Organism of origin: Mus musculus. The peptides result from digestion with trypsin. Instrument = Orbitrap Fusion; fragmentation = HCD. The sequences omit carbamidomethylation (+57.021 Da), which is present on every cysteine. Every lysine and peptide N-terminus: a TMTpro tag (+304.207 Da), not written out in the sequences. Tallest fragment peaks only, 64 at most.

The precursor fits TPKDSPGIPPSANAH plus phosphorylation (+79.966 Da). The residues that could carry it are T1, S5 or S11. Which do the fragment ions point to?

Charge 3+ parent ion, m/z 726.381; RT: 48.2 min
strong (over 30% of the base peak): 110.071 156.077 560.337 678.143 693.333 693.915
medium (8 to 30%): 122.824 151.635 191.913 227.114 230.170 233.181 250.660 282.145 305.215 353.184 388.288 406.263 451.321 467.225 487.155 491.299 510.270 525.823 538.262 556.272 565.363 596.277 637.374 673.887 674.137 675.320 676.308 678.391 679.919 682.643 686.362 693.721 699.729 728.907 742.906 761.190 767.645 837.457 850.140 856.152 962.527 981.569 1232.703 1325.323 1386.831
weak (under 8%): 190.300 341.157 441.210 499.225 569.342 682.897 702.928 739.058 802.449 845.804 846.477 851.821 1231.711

The position is S5, as in TPKDS[+79.9663]PGIPPSANAH. The signal assigned to b_1 at 406.263 and b_4++ at 525.823 is compatible with S5 and not with T1. Ion(s) b_7++ at 686.362, y_7 at 693.333 and b_8++ at 742.906: match for S5, no match for S11.

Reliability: 0.99
Peak identities: 110.07 = immonium H, 156.08 = y_1, 227.11 = y_2, 282.15 = internal PPS, 305.22 = whole tag, 341.16 = y_3, 353.18 = internal PPSA, 406.26 = b_1, 441.21 = internal PSANA, 467.23 = internal PPSAN, 499.23 = y_5, 525.82 = b_4++, 538.26 = internal PPSANA, 560.34 = b_5-H3PO4++, 596.28 = y_6, 637.37 = b_7-H3PO4++, 675.32 = y_7-H2O, 676.31 = y_7-NH3, 686.36 = b_7++, 693.33 = y_7, 693.72 = precursor-H3PO4+++, 693.92 = b_8-H3PO4++, 742.91 = b_8++, 837.46 = y_14-H3PO4++, 1386.83 = b_8-H3PO4